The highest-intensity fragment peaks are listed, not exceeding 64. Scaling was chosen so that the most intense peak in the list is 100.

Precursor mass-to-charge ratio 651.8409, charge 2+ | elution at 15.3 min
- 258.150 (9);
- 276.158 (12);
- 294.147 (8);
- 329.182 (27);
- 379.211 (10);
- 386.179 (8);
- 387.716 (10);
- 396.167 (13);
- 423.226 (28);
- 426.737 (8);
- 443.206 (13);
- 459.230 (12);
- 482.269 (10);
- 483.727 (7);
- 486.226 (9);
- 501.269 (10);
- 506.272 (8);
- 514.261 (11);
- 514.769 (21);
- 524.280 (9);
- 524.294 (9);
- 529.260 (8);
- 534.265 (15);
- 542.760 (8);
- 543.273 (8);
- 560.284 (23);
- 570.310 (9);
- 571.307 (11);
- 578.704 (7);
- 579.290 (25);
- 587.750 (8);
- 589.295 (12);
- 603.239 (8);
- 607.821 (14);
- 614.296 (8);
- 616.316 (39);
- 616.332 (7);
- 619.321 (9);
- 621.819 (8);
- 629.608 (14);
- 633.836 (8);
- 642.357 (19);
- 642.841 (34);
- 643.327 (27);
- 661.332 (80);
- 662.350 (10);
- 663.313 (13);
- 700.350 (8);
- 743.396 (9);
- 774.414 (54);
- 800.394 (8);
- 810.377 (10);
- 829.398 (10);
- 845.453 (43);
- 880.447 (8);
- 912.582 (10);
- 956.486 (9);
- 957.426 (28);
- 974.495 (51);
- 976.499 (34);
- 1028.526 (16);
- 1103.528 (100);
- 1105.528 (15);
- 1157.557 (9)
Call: AKEEAITHFEK
Conf.: very high
Modifications: none
Chemical formula: C58H91N15O19
Monoisotopic mass: 1301.6616 Da
Precursor mass error: +4.4 ppm
Bonds covered: 9 of 10
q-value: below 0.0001
Protein's organism: Homo sapiens
Assigned peaks: 258.15 y2-H2O, 276.16 y2, 329.18 b3, 387.72 y6(2+), 423.23 y3, 501.27 a5, 514.26 b9(2+), 529.26 b5, 543.27 y9-H2O(2+), 560.28 y4, 616.32 y10(2+), 642.36 b6, 642.84 precursor-H2O(2+), 643.33 precursor-NH3(2+), 661.33 y5, 743.40 b7, 774.41 y6, 845.45 y7, 880.45 b8, 956.49 y8-H2O, 974.50 y8, 1103.53 y9

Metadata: The specimen is from Homo sapiens. Sample details: material: cerebral cortex; clinical group: chronic traumatic encephalopathy; extract: sarkosyl-insoluble fraction. Proteolysis was carried out with trypsin. Tandem mass spectra were obtained on timsTOF Pro.